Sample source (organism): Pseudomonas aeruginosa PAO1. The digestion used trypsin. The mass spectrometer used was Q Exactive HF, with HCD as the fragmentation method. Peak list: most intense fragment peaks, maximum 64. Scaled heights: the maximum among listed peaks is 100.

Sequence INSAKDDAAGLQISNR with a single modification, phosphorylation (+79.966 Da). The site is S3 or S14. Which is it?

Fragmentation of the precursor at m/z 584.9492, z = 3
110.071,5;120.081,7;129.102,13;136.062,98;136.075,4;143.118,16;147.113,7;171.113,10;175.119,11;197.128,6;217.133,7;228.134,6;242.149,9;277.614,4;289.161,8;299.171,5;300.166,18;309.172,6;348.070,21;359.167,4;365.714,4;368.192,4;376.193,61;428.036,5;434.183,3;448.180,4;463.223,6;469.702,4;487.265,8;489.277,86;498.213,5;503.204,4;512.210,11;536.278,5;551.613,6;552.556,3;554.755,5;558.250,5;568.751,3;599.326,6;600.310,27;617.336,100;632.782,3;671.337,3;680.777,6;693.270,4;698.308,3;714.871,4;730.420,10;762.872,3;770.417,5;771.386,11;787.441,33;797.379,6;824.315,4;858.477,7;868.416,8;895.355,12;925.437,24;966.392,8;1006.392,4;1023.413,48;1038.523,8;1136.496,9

There is a fit between y3 at 376.193, y4 at 489.277 and y5 at 617.336 and S3, and none between y3 at 376.193, y4 at 489.277 and y5 at 617.336 and S14. It sits on S3: INS[+79.9663]AKDDAAGLQISNR.

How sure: very high, 99%
Fragment annotation:
- 617.34: y5
- 489.28: y4
- 376.19: y3
- 1023.41: b10
- 787.44: y7
- 600.31: y5-NH3
- 925.44: b10-H3PO4
- 300.17: y5-H2O^2
- 143.12: internal-GL-CO
- 895.36: b8
- 771.39: y15-H3PO4^2
- 512.21: b10^2
- 175.12: y1
- 730.42: y6
- 171.11: internal-GL
- 242.15: internal-LQ
- 1136.50: b11
- 1038.52: b11-H3PO4
- 868.42: b9-H3PO4
- 966.39: b9
- 289.16: y2
- 858.48: y8
- 309.17: y5^2
- 797.38: b8-H3PO4
- 228.13: b2
- 463.22: b10-H3PO4^2
- 599.33: y5-H2O
- 770.42: y7-NH3
- 299.17: internal-GLQ
- 368.19: b4-H3PO4
- 359.17: y3-NH3
- 448.18: b8^2
- 365.71: y6^2
- 1006.39: b10-NH3
- 824.32: b7
- 503.20: b10-H2O^2
- 632.78: b12^2
- 568.75: b11^2
- 671.34: y13-NH3^2